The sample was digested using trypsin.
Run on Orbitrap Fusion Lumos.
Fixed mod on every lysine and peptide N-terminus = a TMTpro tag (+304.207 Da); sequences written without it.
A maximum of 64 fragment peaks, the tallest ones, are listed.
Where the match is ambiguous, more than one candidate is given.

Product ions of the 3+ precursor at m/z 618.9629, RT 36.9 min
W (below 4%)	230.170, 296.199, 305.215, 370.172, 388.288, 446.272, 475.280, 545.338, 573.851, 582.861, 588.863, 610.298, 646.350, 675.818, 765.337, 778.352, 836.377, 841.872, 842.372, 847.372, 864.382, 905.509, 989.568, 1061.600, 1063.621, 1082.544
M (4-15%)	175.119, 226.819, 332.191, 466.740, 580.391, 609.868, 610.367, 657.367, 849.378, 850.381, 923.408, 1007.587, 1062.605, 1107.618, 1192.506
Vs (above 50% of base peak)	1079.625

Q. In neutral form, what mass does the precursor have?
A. 1853.867 Da, which is the difference m/z − 1.00728 multiplied by 3.

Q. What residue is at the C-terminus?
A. Residue: arginine (R).

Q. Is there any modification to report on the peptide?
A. Modifications to report: none.

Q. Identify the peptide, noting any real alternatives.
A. {"SRDPGDSAEMMQAR": "firm, 99%"}

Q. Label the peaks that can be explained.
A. 175.119 = y1 | 305.215 = whole tag | 332.191 = b3 2+ | 466.740 = b6 2+ | 610.298 = b9 2+ | 646.350 = b3-NH3 | 675.818 = b10 2+ | 765.337 = y6 | 836.377 = y7 | 923.408 = y8 | 1192.506 = y11